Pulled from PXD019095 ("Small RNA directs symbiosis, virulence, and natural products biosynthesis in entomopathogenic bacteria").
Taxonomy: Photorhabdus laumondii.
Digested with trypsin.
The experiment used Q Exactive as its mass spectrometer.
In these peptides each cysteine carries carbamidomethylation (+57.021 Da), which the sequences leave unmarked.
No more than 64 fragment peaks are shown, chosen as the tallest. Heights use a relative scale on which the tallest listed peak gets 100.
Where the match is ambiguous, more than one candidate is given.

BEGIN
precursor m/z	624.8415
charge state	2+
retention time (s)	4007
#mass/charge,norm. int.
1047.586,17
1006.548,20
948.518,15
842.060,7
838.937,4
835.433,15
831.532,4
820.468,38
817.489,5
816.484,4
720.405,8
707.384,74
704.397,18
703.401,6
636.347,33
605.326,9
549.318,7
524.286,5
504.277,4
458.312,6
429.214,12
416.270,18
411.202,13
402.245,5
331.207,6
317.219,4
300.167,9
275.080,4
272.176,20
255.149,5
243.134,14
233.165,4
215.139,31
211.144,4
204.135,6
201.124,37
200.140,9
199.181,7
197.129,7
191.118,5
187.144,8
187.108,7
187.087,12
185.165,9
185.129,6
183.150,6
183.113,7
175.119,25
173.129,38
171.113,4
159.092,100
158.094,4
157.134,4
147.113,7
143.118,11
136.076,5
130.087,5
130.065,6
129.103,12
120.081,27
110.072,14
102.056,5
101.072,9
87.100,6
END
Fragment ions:
y1+ +R 175.119
y3+ +GV 331.207
y4+ +A 402.245
y5+ +F 549.318
y6+ +S 636.347
y7+ +A 707.384
y8+ +L 820.468
y9+ +W 1006.548
b2+ +EL 243.134
b3+ +W 429.214
y1-NH3+ 158.094
b3-H2O+ 411.202
b4-H2O+ 524.286
a1+ 102.056
a2+ 215.139
internal LA-CO 157.134
internal LA 185.129
internal LW-CO 272.176
internal LW 300.167
Imm-F 120.081
Imm-W 159.092
Candidate peptides:
* ELWLASFAGVR (99%)
Modified residues: none | Elemental formula: C59H89N15O15 | Bond coverage: 8 of 10 | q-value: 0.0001 | Source protein: Na+/H+ antiporter (GPY51_17960, A0A6L9JRD5) | Residues: 360-370 | Protein's organism: Photorhabdus laumondii